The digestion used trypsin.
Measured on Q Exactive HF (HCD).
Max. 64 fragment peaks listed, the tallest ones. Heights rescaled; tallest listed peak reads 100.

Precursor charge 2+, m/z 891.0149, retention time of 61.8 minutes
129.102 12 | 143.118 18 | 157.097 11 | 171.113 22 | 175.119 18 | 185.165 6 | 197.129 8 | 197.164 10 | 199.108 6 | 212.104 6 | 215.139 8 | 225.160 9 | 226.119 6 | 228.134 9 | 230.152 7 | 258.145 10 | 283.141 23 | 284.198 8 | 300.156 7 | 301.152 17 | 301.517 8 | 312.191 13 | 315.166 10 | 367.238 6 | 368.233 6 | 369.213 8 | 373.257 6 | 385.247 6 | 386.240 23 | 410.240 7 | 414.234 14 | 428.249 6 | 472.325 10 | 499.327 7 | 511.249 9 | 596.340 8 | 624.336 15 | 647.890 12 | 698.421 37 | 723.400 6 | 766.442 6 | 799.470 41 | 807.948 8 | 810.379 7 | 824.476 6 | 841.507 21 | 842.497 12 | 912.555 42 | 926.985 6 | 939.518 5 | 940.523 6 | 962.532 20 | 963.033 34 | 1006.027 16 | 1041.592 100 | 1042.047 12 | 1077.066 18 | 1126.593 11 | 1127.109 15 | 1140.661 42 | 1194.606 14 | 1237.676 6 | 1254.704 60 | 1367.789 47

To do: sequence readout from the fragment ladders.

The precursor at m/z 891.0149, charge 2+, has a neutral mass of 1780.015 Da.

y ions: C-terminus first, starting mass water plus a proton (19.018):
y1 175.119: +156.101 = R
y3 373.257: +198.138 = perhaps V + V
y4 472.325: +99.068 = V
y6 698.421: +226.096 = maybe E + P; order not shown
y7 799.470: +101.049 = T
y8 912.555: +113.085 = L/I
y9 1041.592: +129.037 = E
y10 1140.661: +99.069 = V
y11 1254.704: +114.043 = N
y12 1367.789: +113.085 = L/I
Last y ion to whole peptide (MH+): 413.23 = a gap, left open

b ions: N-terminus first, starting mass one proton (1.007):
b 157.097: +156.090 = maybe R, or G + V; order not shown
b 301.152: +144.055 = maybe G + S; order not shown
b 414.234: +113.082 = L/I

Result: [156.090 Da][144.055 Da]LLNVELT[226.096 Da]V[198.138 Da]R, incomplete where a mass is shown. L = Leu or Ile.

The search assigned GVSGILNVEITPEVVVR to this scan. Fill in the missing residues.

The gap of 156.090 is GV, calculated 156.090.
The gap of 144.055 is SG, calculated 144.053.
The gap of 226.096 is PE, calculated 226.095.
The gap of 198.138 is VV, calculated 198.137.
Whole peptide: calculated 1780.009 Da, measured 1780.015.

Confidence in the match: 0.99
What each peak is: 129.102 a2; 143.118 internal GI-28; 157.097 b2; 171.113 internal GI; 175.119 y1; 197.129 internal IT-18; 199.108 internal TP; 215.139 internal IT; 226.119 b3-18; 228.134 internal LN; 258.145 internal SGI; 283.141 b4-18; 284.198 internal GIL; 301.152 b4; 312.191 internal ITP; 373.257 y3; 386.240 a5; 414.234 b5; 472.325 y4; 624.336 b7-17; 698.421 y6; 723.400 b8-17; 799.470 y7; 912.555 y8; 1041.592 y9; 1140.661 y10; 1237.676 y11-17; 1254.704 y11; 1367.789 y12